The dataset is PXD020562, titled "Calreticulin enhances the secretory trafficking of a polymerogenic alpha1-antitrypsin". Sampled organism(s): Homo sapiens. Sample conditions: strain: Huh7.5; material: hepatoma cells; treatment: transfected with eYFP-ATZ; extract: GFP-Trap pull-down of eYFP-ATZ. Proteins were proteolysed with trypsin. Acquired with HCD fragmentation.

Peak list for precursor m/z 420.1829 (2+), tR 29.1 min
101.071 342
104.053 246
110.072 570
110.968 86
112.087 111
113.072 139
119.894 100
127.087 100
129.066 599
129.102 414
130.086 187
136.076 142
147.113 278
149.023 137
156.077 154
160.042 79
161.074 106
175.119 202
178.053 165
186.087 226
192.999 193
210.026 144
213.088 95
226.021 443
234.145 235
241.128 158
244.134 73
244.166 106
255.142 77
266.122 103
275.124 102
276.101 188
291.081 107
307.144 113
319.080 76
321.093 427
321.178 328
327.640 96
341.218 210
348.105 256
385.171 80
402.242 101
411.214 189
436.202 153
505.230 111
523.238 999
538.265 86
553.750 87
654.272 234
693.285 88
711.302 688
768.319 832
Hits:
  AGGMSDSSK 99%
Error: +2.6 ppm
Intensity explained: 54%
Cleavages seen: 8 of 8
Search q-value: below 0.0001
Organism: Homo sapiens
Precursor neutral mass: 838.351 Da
Explained peaks: 523.238: y5 | 768.319: y8 | 711.302: y7 | 129.066: b2 | 129.102: y1-H2O | 101.071: a2 | 321.178: y3 | 147.113: y1 | 104.053: imm(M) | 234.145: y2 | 654.272: y6 | 186.087: b3 | 276.101: internal GMS | 130.086: y1-NH3 | 436.202: y4 | 505.230: y5-H2O | 327.640: y6++ | 693.285: y7-H2O